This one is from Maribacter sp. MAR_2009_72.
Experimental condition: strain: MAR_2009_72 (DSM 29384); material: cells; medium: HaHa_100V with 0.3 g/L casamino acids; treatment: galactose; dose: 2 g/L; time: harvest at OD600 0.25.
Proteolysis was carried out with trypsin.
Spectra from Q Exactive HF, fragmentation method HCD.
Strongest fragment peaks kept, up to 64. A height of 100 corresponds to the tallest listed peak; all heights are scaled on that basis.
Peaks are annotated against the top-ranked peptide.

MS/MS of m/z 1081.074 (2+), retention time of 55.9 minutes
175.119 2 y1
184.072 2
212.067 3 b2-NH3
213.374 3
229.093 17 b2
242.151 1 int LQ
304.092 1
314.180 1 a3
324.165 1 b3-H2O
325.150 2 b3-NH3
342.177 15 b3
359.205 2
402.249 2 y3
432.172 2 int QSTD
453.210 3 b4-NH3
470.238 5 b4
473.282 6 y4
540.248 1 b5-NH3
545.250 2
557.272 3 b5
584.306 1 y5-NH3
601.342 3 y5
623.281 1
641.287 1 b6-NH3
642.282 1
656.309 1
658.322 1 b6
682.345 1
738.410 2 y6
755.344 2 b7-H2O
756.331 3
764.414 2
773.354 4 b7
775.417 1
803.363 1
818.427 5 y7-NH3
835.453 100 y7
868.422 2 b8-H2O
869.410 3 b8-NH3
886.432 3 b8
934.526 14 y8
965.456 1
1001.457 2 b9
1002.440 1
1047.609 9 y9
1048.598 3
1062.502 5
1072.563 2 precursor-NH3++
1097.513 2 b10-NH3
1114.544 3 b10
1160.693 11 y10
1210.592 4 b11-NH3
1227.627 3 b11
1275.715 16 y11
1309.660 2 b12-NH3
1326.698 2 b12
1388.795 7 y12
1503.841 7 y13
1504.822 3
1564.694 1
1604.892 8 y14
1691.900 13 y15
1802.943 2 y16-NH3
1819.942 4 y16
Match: NNLQSTDIDLLVPHQANLR
Chance of being right: 0.99
Runners-up: n/a
Mods: none | Calculated mass: 2160.1287 Da | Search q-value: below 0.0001 | Observed mass: 2160.133 Da | Order taken from the database: N17-L18